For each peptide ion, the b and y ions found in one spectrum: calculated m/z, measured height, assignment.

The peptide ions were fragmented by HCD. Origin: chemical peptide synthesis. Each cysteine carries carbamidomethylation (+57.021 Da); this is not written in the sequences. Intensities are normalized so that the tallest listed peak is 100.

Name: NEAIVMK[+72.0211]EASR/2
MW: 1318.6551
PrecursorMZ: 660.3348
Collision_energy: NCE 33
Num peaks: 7
175.119 25 y1
244.093 4 b2
315.130 75 b3
428.214 20 b4
892.456 100 y7
1005.540 46 y8
1205.620 6 y10

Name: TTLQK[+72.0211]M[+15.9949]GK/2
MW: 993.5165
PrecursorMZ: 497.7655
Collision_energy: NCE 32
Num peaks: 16
147.113 8 y1
203.103 86 b2
204.134 22 y2
316.187 3 b3
340.176 11 y5++
351.170 35 y3
396.202 1 b6++
396.718 45 y6++
444.245 3 b4
447.242 9 y7++
551.286 74 y4
644.361 4 b5
679.344 75 y5
791.397 1 b6
792.428 100 y6
893.476 11 y7

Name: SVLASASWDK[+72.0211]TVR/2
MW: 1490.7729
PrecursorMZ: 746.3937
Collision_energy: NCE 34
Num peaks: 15
175.119 29 y1
187.108 75 b2
274.187 6 y2
300.192 51 b3
371.229 13 b4
375.235 13 y3
458.261 3 b5
575.351 37 y4
690.378 26 y5
876.457 37 y6
963.489 82 y7
1034.526 42 y8
1121.559 100 y9
1192.596 68 y10
1305.680 26 y11

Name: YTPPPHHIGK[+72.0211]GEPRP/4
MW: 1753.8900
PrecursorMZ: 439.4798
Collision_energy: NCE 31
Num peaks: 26
116.071 5 y1
185.116 11 y3++
249.637 1 y4++
265.118 29 b2
272.172 20 y2
278.148 3 y5++
369.224 100 y3
378.206 3 y6++
406.717 2 y7++
432.898 7 y11+++
465.249 25 y12+++
497.600 31 y13+++
498.267 18 y4
500.754 1 b9++
531.788 9 y9++
555.289 20 y5
600.318 16 y10++
629.322 1 b11++
648.844 28 y11++
693.336 1 b6
697.370 28 y12++
755.405 3 y6
812.426 19 y7
925.510 7 y8
1062.569 8 y9
1200.616 1 b10

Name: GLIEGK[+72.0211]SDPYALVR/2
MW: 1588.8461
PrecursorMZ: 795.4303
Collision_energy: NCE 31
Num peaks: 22
171.113 21 b2
175.119 23 y1
274.187 6 y2
284.197 18 b3
387.271 15 y3
413.239 1 b4
458.309 10 y4
470.261 6 b5
589.314 3 y10++
621.372 3 y5
670.377 4 b6
710.378 4 y12++
718.425 100 y6
833.452 15 y7
872.436 1 b8
920.484 51 y8
1120.600 12 y9
1132.552 1 b10
1177.621 41 y10
1306.664 33 y11
1316.673 3 b12
1419.748 1 y12

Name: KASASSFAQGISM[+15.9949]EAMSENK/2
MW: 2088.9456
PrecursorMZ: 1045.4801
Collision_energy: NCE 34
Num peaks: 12
147.113 8 y1
200.139 5 b2
287.171 8 b3
358.208 21 b4
670.795 100 y12++
679.308 48 y6
706.313 34 y13++
807.369 24 b16++
1340.582 25 y12
1411.619 40 y13
1482.689 9 b15
1613.730 19 b16

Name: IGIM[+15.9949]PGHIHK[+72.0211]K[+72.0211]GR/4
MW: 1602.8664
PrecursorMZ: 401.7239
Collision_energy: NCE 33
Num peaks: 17
171.113 39 b2
175.119 36 y1
232.140 11 y2
385.219 17 y5++
391.888 4 y9+++
432.257 28 y3
441.761 10 y6++
510.291 23 y7++
538.802 26 y8++
587.328 77 y9++
632.373 48 y4
660.846 7 y10++
769.432 100 y5
882.516 50 y6
1019.574 7 y7
1076.596 10 y8
1173.649 4 y9